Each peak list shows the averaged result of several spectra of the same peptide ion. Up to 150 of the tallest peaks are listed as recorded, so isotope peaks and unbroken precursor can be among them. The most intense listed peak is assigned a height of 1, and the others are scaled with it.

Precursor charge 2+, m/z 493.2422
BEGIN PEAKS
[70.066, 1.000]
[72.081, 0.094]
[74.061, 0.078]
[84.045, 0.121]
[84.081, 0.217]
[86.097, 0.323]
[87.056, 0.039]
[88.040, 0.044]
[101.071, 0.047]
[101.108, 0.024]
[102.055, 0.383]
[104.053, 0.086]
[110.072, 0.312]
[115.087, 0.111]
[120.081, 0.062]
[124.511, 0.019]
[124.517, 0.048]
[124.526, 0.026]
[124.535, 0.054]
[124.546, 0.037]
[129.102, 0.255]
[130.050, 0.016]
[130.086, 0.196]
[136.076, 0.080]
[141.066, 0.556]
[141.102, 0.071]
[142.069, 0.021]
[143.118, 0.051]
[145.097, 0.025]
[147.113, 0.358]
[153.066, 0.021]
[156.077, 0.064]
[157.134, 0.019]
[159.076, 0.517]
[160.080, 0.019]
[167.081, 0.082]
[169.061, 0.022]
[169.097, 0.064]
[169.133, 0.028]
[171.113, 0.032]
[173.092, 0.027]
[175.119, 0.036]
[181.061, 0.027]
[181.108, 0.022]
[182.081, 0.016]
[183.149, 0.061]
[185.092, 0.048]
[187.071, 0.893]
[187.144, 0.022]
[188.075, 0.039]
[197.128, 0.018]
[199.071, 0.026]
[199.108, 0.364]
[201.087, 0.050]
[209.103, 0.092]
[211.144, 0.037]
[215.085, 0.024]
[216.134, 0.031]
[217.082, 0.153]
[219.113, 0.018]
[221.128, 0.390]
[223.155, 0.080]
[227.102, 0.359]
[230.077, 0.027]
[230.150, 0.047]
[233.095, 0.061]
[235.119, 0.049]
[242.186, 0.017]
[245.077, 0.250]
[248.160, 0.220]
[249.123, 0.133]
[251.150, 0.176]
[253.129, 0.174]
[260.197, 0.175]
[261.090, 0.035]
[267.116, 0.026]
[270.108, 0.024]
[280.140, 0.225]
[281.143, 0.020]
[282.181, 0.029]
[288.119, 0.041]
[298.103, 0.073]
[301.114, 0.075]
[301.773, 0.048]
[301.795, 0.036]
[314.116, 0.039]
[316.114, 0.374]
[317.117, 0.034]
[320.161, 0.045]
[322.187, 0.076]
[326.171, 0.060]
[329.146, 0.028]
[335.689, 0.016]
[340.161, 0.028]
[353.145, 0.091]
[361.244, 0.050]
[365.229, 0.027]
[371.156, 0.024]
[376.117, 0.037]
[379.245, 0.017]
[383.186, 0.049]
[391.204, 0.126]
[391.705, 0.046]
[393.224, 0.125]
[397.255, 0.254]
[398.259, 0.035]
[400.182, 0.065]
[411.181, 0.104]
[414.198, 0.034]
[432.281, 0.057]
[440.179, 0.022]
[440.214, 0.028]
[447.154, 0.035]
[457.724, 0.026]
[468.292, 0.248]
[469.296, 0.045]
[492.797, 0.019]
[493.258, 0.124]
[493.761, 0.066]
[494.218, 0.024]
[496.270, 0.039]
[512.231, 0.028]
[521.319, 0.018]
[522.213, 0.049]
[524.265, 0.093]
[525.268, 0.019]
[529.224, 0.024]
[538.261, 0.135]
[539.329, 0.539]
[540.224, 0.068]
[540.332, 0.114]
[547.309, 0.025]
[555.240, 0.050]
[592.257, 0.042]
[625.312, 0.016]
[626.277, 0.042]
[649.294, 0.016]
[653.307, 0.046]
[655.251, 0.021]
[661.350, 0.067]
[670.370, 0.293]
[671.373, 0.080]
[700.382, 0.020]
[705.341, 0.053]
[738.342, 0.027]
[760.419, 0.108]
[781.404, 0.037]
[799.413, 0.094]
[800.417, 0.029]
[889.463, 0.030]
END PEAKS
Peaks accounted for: y(1) at 147.113, y(2) at 260.197, y(3) at 397.255, y(4) at 468.292, y(5) at 539.329, y(6) at 670.370, y(6) 2+ at 335.689, y(7) at 799.413, y(8) 2+ at 457.724, b(2) at 187.071, b(3) at 316.114, b(4) at 447.154, y(1)-H2O at 129.102, y(1)-NH3 at 130.086, y(2)-H2O at 242.186, y(3)-H2O at 379.245, y(7)-H2O at 781.404, y(7)-H2O 2+ at 391.204, b(2)-H2O at 169.061, b(3)-H2O at 298.103, b(8)-H2O 2+ at 411.181, a(2) at 159.076, a(3) at 288.119, AAH internal at 280.140, AHL internal at 322.187, DEM internal at 376.117, AAHL internal at 393.224, immonium E-H2O at 84.045, immonium K-NH3 at 84.081, immonium L/I at 86.097, immonium D at 88.040, immonium K at 101.108, immonium E at 102.055, immonium M at 104.053, immonium H at 110.072, a(2) iso1 at 160.080, b(2) iso1 at 188.075, AAH internal iso1 at 281.143, b(3) iso1 at 317.117, y(7)-H2O 2+ iso1 at 391.705, y(3) iso1 at 398.259, y(4) iso1 at 469.296, y(5) iso1 at 540.332, y(6) iso1 at 671.373, y(7) iso1 at 800.417
Best candidate: ADEMAAHLK - high, 99%
Mods: none
Molecular formula: C41H68N12O14S
Bond coverage: 8 of 8
Protein match: Aldehyde reductase YahK (yahK, P75691)

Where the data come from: The biological material was derived from Escherichia coli. The spectra were recorded with HCD fragmentation.